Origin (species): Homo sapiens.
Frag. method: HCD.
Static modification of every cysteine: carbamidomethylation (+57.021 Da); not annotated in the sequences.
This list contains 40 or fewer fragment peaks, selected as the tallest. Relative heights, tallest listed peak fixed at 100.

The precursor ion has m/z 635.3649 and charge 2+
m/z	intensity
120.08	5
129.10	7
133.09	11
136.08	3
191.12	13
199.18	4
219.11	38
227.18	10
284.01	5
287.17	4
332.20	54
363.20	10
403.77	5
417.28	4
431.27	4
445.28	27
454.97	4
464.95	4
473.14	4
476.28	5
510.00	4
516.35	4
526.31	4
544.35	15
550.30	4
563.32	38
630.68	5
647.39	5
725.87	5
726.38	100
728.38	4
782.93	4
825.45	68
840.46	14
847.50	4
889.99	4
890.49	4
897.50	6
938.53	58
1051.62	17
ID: AFILVYSITSR
Est. probability: 99%
Molecular formula: C60H96N14O16; Share of listed intensity explained: 81%; Protein match: GTP-binding protein Di-Ras2 (DIRAS2, Q96HU8); Taxon: Homo sapiens; Residues whose order the peaks leave open: A1-F2, T9-R11
Matched peaks: 120.08 is F immonium | 136.08 is Y immonium | 191.12 is a2+ | 199.18 is int(IL-CO) | 219.11 is b2+ | 227.18 is int(IL) | 332.20 is b3+ | 363.20 is y3+ | 417.28 is a4+ | 445.28 is b4+ | 476.28 is y4+ | 516.35 is a5+ | 526.31 is y9++ | 544.35 is b5+ | 563.32 is y5+ | 726.38 is y6+ | 825.45 is y7+ | 938.53 is y8+ | 1051.62 is y9+